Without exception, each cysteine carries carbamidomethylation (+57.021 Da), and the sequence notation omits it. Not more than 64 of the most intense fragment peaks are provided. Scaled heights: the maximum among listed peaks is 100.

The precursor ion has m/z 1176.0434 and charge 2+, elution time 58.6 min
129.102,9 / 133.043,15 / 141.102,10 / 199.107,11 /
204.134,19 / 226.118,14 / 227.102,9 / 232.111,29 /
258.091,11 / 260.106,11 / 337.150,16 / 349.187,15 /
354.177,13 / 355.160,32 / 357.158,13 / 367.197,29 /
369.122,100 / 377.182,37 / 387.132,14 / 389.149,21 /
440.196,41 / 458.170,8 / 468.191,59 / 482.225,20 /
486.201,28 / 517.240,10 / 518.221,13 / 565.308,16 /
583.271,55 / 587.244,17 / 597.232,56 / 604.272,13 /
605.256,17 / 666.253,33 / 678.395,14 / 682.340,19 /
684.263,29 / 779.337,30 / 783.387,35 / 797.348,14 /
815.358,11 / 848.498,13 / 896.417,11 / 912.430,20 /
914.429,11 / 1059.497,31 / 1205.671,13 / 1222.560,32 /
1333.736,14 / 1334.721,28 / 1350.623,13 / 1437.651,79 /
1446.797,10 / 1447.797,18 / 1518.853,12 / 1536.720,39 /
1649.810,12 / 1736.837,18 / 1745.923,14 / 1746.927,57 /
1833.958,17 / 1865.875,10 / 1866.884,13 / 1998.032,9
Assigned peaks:
  129.102 y1-H2O
  133.043 immonium C(cam)
  199.107 a2
  204.134 y2
  227.102 b2
  232.111 internal CV-CO
  258.091 internal PC
  260.106 internal CV
  349.187 y3-H2O
  357.158 internal PCV
  367.197 y3
  369.122 b3-H2O
  387.132 b3
  389.149 internal CVE
  468.191 b4-H2O
  482.225 y4
  486.201 b4
  583.271 y5
  597.232 b5-H2O
  682.340 y6
  684.263 b6-H2O
  783.387 y7
  797.348 b7-H2O
  815.358 b7
  896.417 b8-H2O
  912.430 y8
  914.429 b8
  1059.497 y9
  1222.560 y10
  1350.623 y11
  1437.651 y12
  1536.720 y13
  1649.810 y14
  1736.837 y15
  1865.875 y16
  1866.884 y16 iso1
Leading candidate: EPCVESLVSQYFQ[+0.9840]TVTDYGK - 0.99
Modified residues: deamidation on Q13
Monoisotopic mass: 2350.0675 Da
Precursor mass error: +2.0 ppm
Cleavages seen: 17 of 19
Protein's organism: Homo sapiens

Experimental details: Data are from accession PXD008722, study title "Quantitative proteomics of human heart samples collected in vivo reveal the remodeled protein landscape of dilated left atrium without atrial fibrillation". Biological source: Homo sapiens. Sample conditions: material: right atrium biopsy; clinical group: mitral valve regurgitation; fraction: 4. Proteolytic enzyme: trypsin. Fragment spectra were generated by HCD and measured on Q Exactive.